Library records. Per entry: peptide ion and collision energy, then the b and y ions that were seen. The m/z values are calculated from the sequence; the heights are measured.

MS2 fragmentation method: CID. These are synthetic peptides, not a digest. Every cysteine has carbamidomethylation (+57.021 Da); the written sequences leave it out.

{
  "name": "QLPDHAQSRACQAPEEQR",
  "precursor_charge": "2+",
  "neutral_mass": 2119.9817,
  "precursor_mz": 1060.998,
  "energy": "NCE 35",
  "mz": [303.1775,432.2201,552.7809,591.2885,622.7936,658.3155,662.3256,666.3097,729.3526,730.3390,732.3441,765.8575,790.3842,834.3870,857.4112,877.4163,909.9130,940.4268,973.9423,996.9689,1017.4418,1088.4789,1104.5544,1244.5801,1264.5851,1331.6121,1392.6437,1459.6707,1463.6808,1560.7336,1667.7667,1689.7761,1782.7936,1818.8187,1946.8773],
  "intensity": [1,2,1,1,1,2,1,1,1,1,1,1,1,100,1,1,1,2,1,1,1,2,1,1,1,1,1,1,1,1,1,1,1,1,1],
  "annotation": ["y2","y3","b10++","b5","y10++","y5","b6","y11++","y6","y12++","b13++","y13++","b7","y14++","y7","b8","b16++","y16++","b17++","y17++","y8","y9","b10","y10","b11","y11","b12","y12","b13","b14","y14","b15","y15","b16","b17"]
}

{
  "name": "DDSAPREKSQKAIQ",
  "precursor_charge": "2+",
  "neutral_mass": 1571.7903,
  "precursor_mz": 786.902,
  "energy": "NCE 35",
  "mz": [231.0612,260.1605,318.0932,331.1976,389.1303,459.2926,486.1831,557.7598,587.3511,592.8409,621.8073,628.3595,642.2842,657.3259,671.8755,674.3832,713.8679,729.3890,771.3268,802.4781,899.4218,931.5208,986.4537,1087.6218,1114.5123,1184.6746,1242.6073,1255.7117,1313.6444,1426.7285],
  "intensity": [1,1,1,1,1,4,1,2,1,8,23,2,2,19,57,5,100,24,5,2,8,1,3,1,5,1,4,1,3,5],
  "annotation": ["b2","y2","b3","y3","b4","y4","b5","b10++","y5","y10++","b11++","y11++","b6","b12++","y12++","y6","b13++","y13++","b7","y7","b8","y8","b9","y9","b10","y10","b11","y11","b12","b13"]
}

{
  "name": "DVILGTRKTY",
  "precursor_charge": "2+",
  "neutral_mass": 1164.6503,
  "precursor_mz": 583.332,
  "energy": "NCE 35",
  "mz": [182.0812,215.1026,283.1288,328.1867,363.2007,378.2242,411.2238,419.7427,441.2708,442.2716,476.2847,492.7955,498.2922,525.8190,567.3250,599.3399,668.3726,725.3940,755.4410,838.4781,883.5359,951.5622,984.5837,1050.6306],
  "intensity": [3,26,15,31,5,1,8,30,5,1,66,30,1,30,4,1,11,100,5,60,20,13,1,1],
  "annotation": ["y1","b2","y2","b3","y6++","b7++","y3","y7++","b4","b8++","y8++","b9++","b5","y9++","y4","b6","y5","y6","b7","y7","b8","y8","b9","y9"]
}

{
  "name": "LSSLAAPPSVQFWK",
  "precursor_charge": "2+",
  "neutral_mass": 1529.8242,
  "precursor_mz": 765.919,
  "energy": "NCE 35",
  "mz": [288.1554,333.1921,401.2395,446.2398,472.2766,480.2605,494.7662,530.2847,543.3137,565.8033,608.3191,622.3453,640.3665,665.8613,707.3875,709.3774,737.4192,794.4196,824.4512,891.4723,923.5197,988.5251,1051.5782,1059.5621,1130.5994,1198.6466,1243.6833,1330.7155,1384.7260],
  "intensity": [1,1,1,1,4,3,2,1,19,1,2,1,1,1,1,1,1,1,1,2,1,100,1,20,8,1,1,1,2],
  "annotation": ["b3","y2","b4","y7++","b5","y3","y8++","y9++","b6","y10++","y4","y11++","b7","y12++","y5","y13++","b8","y6","b9","y7","b10","y8","b11","y9","y10","b12","y11","y12","b13"]
}

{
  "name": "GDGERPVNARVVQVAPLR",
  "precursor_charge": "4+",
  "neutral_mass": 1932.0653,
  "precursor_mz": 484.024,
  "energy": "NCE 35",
  "mz": [173.0557,175.1190,193.1315,228.6501,230.0771,258.1141,278.1843,288.2030,306.6404,342.2136,351.5126,356.1747,359.1198,370.2365,385.2558,391.7478,408.2508,413.1961,417.5582,441.2736,441.2820,456.2929,460.2444,473.6245,493.2672,515.2208,519.3326,525.6583,549.2971,554.8511,555.3613,568.6724,576.2994,587.6796,611.8726,612.2736,625.8336,626.0219,661.4068,683.4199,689.8629,709.9332,739.3972,774.9157,782.4883,823.4421,825.3849,852.5050,881.5567,1037.6578],
  "intensity": [4,1,3,3,1,1,1,2,1,2,1,3,1,1,83,1,3,2,1,3,3,19,20,3,13,1,1,15,1,3,14,9,1,100,7,6,6,6,1,1,26,1,42,2,1,1,1,1,1,1],
  "annotation": ["b2","y1","y3++","y4++","b3","b5++","y5++","y2","b6++","y6++","b10+++","b7++","b4","y10+++","y3","y7++","y11+++","b8++","b12+++","y12+++","y8++","y4","b13+++","y13+++","b14+++","b5","y9++","y14+++","b16+++","y10++","y5","y15+++","b11++","y16+++","y11++","b6","b12++","y17+++","y12++","y6","b13++","y13++","b14++","b15++","y7","b16++","b8","y15++","y8","y9"]
}

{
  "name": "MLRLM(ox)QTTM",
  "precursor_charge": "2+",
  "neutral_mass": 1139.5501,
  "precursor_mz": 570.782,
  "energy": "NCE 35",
  "mz": [245.1318,251.1060,331.1798,352.1537,395.2091,401.2329,445.7330,448.7201,480.2122,496.2568,505.2621,627.2477,661.3524,740.3317,789.4109,890.4587,896.4329,991.5063,1009.5169],
  "intensity": [3,16,5,4,2,10,7,4,25,100,8,3,17,6,12,28,5,13,2],
  "annotation": ["b2","y2","b5++","y3","b6++","b3","b7++","y7++","y4","b8++","y8++","y5","b5","y6","b6","b7","y7","b8","y8"]
}

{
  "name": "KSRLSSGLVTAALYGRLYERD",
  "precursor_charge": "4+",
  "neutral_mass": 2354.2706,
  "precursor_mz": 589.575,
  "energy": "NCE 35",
  "mz": [210.0979,216.1343,220.4660,239.4732,243.1634,277.1678,284.4839,290.1459,303.4910,310.1907,330.1954,343.8732,348.1716,358.7061,367.5523,372.2354,391.2313,395.5401,415.2481,419.1885,419.2192,426.2221,454.7329,476.5808,483.2804,485.3195,502.2876,509.6036,515.3062,536.2645,547.2983,550.8248,554.3213,566.3054,572.3515,582.2518,592.8066,595.3161,624.3268,628.3251,642.8853,646.3704,659.3835,663.8437,689.3846,695.3359,714.3675,716.4050,724.4170,741.4183,743.0659,752.9277,763.9017,820.4437,829.4890,848.9545,851.4370,887.5203,892.4705,908.4584,928.5574,992.5286,1029.6051,1033.5732,1070.5791,1071.5217,1100.6422,1171.6793,1184.6058,1284.7634],
  "intensity": [1,1,1,1,1,1,1,2,1,1,1,1,1,1,1,1,1,1,13,1,1,1,4,4,1,1,1,2,6,15,1,8,2,1,6,1,2,1,1,26,3,1,1,45,1,2,100,4,1,2,10,1,30,3,8,1,1,1,1,1,4,1,1,1,1,1,1,1,1,1],
  "annotation": ["y3++","b2","b6+++","b7+++","b4++","b8+++","y6+++","y2","y7+++","b9+++","b6++","b10+++","y5++","b7++","b11+++","b3","b12+++","y9+++","b8++","y3","y10+++","y6++","y7++","y12+++","b14+++","b4","b15+++","y13+++","b10++","y8++","y14+++","b11++","b16+++","y15+++","b5","y4","y9++","y16+++","y17+++","y10++","b13++","b18+++","b6","y11++","b19+++","y5","y12++","b7","b14++","b20+++","y20+++","b15++","y13++","y14++","b8","y15++","y6","b17++","y16++","y7","b9","y18++","b10","b19++","y19++","y8","b11","b12","y9","b13"]
}